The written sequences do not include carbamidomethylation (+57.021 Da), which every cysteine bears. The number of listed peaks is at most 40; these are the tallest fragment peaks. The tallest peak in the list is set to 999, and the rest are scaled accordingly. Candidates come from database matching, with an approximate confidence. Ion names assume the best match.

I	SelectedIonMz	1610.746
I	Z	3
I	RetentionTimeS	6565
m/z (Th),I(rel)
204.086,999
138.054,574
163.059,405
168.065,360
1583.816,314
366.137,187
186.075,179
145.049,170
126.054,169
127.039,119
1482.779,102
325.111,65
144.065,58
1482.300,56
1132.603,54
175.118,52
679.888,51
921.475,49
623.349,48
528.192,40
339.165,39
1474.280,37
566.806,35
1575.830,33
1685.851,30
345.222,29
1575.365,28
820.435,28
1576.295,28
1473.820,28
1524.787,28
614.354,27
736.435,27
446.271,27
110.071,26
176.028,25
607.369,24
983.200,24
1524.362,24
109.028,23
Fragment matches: 175.118 (y(1)), 345.222 (y(3)), 446.271 (y(4)), 820.435 (y(7)), 921.475 (y(8)), 607.369 (b(5)), 1132.603 (b(10)), 566.806 (b(10)^2), 623.349 (b(11)^2), 679.888 (b(12)^2), 736.435 (b(13)^2), 614.354 (b(11)-18^2), 138.054 (HexNAc fragment oxonium), 144.065 (HexNAc fragment oxonium), 168.065 (HexNAc-2H2O oxonium), 186.075 (HexNAc-H2O oxonium), 204.086 (HexNAc oxonium), 366.137 (HexHexNAc oxonium), 528.192 (Hex2HexNAc oxonium), 1482.300 (Y0^2), 1583.816 (Y1^2), 110.071 (immonium H)
Matches:
1. LSLHRPALEDLLLGSEAN(+1864.63)LTCTLTGLR as its M+2 isotope, probability 90%
Calculated monoisotopic mass: 4827.2252 Da
Explained intensity: 70%
Backbone bonds with an ion: 10 of 26
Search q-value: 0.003
Neutral mass: 4829.216 Da (M+2 peak)
Residues the ladder does not order: L1-R5, P6-D10, G14-L19, C21-L23, G25-L26

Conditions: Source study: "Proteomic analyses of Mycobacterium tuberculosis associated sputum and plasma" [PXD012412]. The study's record names Mycobacterium tuberculosis and Homo sapiens. The sample: extract: FASP tryptic digest. For digestion, trypsin was used. Spectra from Q Exactive, fragmentation method HCD.